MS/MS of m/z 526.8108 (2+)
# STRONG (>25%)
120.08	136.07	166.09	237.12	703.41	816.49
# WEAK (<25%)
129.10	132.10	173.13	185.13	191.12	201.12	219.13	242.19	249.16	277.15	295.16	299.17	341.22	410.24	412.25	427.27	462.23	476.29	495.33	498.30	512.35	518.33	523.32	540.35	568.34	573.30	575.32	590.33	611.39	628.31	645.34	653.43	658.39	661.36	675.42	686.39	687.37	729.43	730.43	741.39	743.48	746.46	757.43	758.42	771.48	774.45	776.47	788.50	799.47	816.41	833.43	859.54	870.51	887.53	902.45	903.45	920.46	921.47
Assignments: 166.09 [y1 +F]; 237.12 [y2 +A]; 776.47 [y7]; 277.15 [b2 +YL]; 476.29 [b4 +KA]; 590.33 [b5 +N]; 703.41 [b6 +L]; 816.49 [b7 +I]; 887.53 [b8 +A]; 573.30 [b5-NH3]; 686.39 [b6-NH3]; 799.47 [b7-NH3]; 870.51 [b8-NH3]; 249.16 [a2]; 675.42 [a6]; 788.50 [a7]; 859.54 [a8]; 185.13 [internal IA]; 242.19 [internal LK]; 299.17 [internal ANL]; 341.22 [internal NLI]; 412.25 [internal ANLI]; 427.27 [internal LKAN]; 120.08 [immonium F]; 136.07 [immonium Y]
Call: YLKANLIAF
Confidence in the match: 0.99
Molecular formula: C52H81N11O12 | Monoisotopic mass: 1051.6066 Da | Mass error: +0.4 ppm | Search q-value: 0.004 | Protein match: E3 SUMO-protein ligase KIAA1586 (KIAA1586, Q9HCI6) | Observed mass: 1051.607 Da | Stretches of unproven order: Y1-L2, K3-A4

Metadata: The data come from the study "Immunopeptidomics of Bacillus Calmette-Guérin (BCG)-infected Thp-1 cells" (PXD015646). Sample conditions: organism: Homo sapiens infected with Mycobacterium bovis BCG; strain: THP-1; material: macrophage-like cells (PMA-differentiated); treatment: infection with BCG-GFP; extract: HLA class I-bound peptides (W6/32 immunoprecipitation); fraction: pooled odd HPLC fractions. The peptides went into the measurement without being digested by a protease. The instrument was Orbitrap Fusion Lumos.